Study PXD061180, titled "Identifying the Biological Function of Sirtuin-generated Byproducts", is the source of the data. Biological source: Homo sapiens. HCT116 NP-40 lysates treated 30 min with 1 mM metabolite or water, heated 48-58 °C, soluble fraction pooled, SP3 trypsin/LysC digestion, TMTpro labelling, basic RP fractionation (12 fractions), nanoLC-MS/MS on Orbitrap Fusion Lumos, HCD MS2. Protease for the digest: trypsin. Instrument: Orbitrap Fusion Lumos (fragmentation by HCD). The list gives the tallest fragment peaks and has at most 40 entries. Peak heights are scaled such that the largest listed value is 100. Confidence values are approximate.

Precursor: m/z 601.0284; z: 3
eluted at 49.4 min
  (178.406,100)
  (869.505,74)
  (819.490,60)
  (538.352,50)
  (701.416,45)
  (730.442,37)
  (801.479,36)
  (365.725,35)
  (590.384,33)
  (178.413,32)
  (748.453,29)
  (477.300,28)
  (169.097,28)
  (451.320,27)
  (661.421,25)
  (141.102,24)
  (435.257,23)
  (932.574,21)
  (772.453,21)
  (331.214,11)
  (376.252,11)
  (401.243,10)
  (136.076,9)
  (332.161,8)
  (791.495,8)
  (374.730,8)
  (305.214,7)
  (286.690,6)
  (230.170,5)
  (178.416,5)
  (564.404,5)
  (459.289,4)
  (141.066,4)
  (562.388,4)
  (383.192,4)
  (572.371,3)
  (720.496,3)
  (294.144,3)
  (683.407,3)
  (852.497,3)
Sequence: [+304.2071]-ATIASAIPAYSK[+304.2071] (prob. 0.99)
Modified residues: a TMTpro tag on the N-terminus and a TMTpro tag on K12 | Molecular formula: C70[13C]14H139N15[15N]4O23 | Cleavages seen: 11 of 11 | Protein match: Serine palmitoyltransferase 1 (SPTLC1, O15269) | Location: 169-180 | Taxon: Homo sapiens | Observed mass: 1800.063 Da | Order not fixed by the main ion series: none
Peak annotations: imm(Y) 136.076; int(PA-CO) 141.102; int(PA) 169.097; cleaved tag 305.214; int(PAY) 332.161; b1 376.252; y5²⁺ 435.257; y1 451.320; b2-H2O 459.289; b2 477.300; y2 538.352; a3 562.388; b3-H2O 572.371; b3 590.384; b4 661.421; y3-H2O 683.407; y3 701.416; b5-H2O 730.442; b5 748.453; y4 772.453; a6 791.495; b6-H2O 801.479; b6 819.490; y5 869.505; b7 932.574